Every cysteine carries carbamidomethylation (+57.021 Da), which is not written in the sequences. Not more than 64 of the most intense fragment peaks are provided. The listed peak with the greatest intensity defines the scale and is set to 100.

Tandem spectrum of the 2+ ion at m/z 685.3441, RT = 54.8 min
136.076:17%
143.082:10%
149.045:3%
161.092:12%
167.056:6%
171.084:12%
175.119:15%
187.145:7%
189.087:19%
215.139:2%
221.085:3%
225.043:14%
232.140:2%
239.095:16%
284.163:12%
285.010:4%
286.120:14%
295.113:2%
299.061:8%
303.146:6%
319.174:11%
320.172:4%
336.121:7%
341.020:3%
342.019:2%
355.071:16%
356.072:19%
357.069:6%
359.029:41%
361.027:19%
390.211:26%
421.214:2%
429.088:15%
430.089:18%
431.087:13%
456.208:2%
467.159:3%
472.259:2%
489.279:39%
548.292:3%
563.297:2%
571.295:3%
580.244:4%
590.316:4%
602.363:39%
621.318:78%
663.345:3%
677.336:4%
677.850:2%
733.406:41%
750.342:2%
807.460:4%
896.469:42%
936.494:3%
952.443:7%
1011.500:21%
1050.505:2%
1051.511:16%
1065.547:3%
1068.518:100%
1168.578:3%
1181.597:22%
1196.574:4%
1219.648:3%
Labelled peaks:
175.119: y1
232.140: y2
319.174: y3
390.211: y4
489.279: y5
602.363: y6
733.406: y7
896.469: y8
1011.500: y9
1068.518: y10
1181.597: y11
189.087: b2
1051.511: b10
1050.505: y10-H2O
284.163: b3-H2O
456.208: b5-H2O
161.092: a2
187.145: int. TI-CO
215.139: int. TI
295.113: int. YM
336.121: int. GDY
467.159: int. GDYM
136.076: imm Y
Candidates: {"STIGDYMIVASGR": 0.99}
Chemical formula: C58H96N16O20S | Precursor error: +2.1 ppm | Share of listed intensity explained: 54% | Cleavages seen: 11 of 12 | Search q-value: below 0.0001 | Protein match: Ribosomal silencing factor RsfS (rsfS, Q57B49) | Protein's organism: Brucella abortus | Precursor neutral mass: 1368.674 Da | Order not shown by the fragments: S1-T2

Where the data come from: The sample was sourced from Brucella abortus. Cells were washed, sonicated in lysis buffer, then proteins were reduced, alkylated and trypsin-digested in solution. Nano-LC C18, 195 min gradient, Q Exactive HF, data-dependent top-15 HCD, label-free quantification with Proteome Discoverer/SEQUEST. The sample: strain: 104-M; material: cells. Peptides were produced with trypsin as the protease.